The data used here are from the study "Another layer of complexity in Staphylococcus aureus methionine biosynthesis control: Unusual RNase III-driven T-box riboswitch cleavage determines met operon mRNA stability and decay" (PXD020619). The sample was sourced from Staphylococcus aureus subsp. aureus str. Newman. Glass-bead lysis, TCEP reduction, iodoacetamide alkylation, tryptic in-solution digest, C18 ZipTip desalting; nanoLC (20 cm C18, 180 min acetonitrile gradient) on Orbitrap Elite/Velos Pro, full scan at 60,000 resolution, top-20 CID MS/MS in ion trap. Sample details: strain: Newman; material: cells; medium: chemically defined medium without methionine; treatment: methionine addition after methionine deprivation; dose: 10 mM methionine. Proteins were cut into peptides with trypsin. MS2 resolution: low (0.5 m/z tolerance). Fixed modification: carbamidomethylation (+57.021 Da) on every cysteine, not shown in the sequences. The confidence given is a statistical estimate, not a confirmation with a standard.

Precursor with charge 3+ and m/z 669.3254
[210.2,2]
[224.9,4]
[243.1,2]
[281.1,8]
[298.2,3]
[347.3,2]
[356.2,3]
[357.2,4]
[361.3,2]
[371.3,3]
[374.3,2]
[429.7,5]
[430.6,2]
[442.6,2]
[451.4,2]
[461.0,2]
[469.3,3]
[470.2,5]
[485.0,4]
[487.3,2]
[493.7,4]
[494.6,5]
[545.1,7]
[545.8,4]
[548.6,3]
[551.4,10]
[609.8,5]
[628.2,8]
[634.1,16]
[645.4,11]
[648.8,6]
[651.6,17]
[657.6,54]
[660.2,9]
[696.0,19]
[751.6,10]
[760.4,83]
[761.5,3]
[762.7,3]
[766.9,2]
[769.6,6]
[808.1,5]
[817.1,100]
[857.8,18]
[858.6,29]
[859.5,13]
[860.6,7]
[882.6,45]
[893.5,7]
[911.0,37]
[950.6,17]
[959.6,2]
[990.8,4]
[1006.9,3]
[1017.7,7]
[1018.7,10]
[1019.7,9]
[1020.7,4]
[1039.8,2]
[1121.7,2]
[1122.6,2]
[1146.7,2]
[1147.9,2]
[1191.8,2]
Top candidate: ANGMIETAQSEINSQKER
Assignment confidence: 99%
Molecular formula: C80H136N26O32S
Explained intensity: 50%
Bonds covered: 9 of 17
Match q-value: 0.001
Organism: Staphylococcus aureus
Precursor neutral mass: 2004.954 Da
Order not shown by the fragments: A1-N2, S10-S14, Q15-R18
Peak labels:
- 817.1: y14^2
- 760.4: y13^2
- 882.6: y15^2
- 911.0: y16^2
- 696.0: y12^2
- 645.4: y11^2
- 751.6: y13-H2O^2
- 281.1: y4^2
- 470.2: b5-NH3
- 609.8: y10^2
- 545.8: y9^2
- 356.2: b4-H2O
- 469.3: b5-H2O
- 487.3: b5
- 243.1: b3